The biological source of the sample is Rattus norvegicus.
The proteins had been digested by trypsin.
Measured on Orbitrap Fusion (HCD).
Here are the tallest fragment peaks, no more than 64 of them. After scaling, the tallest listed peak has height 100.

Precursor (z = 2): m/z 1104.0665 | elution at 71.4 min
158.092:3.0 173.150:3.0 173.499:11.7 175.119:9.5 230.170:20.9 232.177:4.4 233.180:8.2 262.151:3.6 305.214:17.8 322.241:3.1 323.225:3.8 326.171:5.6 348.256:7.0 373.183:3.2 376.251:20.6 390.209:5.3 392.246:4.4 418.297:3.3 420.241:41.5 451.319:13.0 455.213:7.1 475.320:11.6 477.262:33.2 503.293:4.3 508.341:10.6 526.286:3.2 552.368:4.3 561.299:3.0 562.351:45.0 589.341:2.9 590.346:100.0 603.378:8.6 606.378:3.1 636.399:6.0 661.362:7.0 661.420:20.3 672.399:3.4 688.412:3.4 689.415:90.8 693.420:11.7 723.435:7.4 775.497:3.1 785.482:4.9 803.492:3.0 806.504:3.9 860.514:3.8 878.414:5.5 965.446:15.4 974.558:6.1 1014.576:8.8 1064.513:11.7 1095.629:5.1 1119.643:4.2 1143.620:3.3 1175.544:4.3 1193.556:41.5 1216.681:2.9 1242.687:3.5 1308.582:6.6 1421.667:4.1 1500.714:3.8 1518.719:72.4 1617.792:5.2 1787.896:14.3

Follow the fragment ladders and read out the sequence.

The precursor is at m/z 1104.0665, its charge is 2+, and its neutral mass is 2206.118 Da.

Beginning at water plus a proton (19.018), read the y ions from the C-terminus:
y1 175.119: +156.101 = R
y2 262.151: +87.032 = S
y3 390.209: +128.058 = Q
y4 503.293: +113.084 = L/I
y6 661.362: +158.069 = a mass that would fit A + S, or G + T
y8 878.414: +217.052 = a mass that would fit C(+57.02) + G
y9 965.446: +87.032 = S
y10 1064.513: +99.067 = V
y11 1193.556: +129.043 = E
y12 1308.582: +115.026 = D
y13 1421.667: +113.085 = L/I
y14 1518.719: +97.052 = P
y15 1617.792: +99.073 = V
y17 1787.896: +170.104 = a mass that would fit A + V, or G + L/I
How far from the last y ion to MH+? 419.23 = D with the terminal +304.21

b ladder as read from the N-terminus, with a proton (1.007) as the base:
b1 420.241: +419.234 = D with the terminal +304.21
b2 477.262: +57.021 = G
b3 590.346: +113.084 = L/I
b4 689.415: +99.069 = V
b 1014.576: +325.161 = a gap of unknown composition
b 1143.620: +129.044 = E
b 1242.687: +99.067 = V

From these steps alone: (tmtpro)-DGLVPLDEVS[217.052][158.069]LQSR. Each L may be isoleucine.

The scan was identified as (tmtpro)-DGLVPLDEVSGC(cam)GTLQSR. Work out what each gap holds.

GC(cam) weighs 217.052, for the gap of 217.052.
GT weighs 158.069, for the gap of 158.069.
Whole peptide: calculated 2206.122 Da, measured 2206.118.

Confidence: almost certain
Ion assignments: y1 = 175.119, y2 = 262.151, y3 = 390.209, y4 = 503.293, y6 = 661.362, y8 = 878.414, y9 = 965.446, y10 = 1064.513, y11 = 1193.556, y12 = 1308.582, y13 = 1421.667, y14 = 1518.719, y15 = 1617.792, y17 = 1787.896, b1 = 420.241, b2 = 477.262, b3 = 590.346, b4 = 689.415, b7 = 1014.576, b8 = 1143.620, b9 = 1242.687, y1-NH3 = 158.092, y3-NH3 = 373.183, y11-H2O = 1175.544, y14-H2O = 1500.714, a1 = 392.246, a3 = 562.351, a4 = 661.420, int. PLD = 326.171, int. PLDE = 455.213, intact tag = 305.214
Likely also present: (tmtpro)-AVQSIGNLGQQLGQGK(tmtpro), charge 2, m/z 1103.64; its peaks: y1 = 451.319, b2 = 475.320, y2 = 508.341, b3 = 603.378, y3 = 636.399, y4 = 693.420, b5 = 803.492, y5 = 806.504, b6 = 860.514, b7 = 974.558, y8 = 1119.643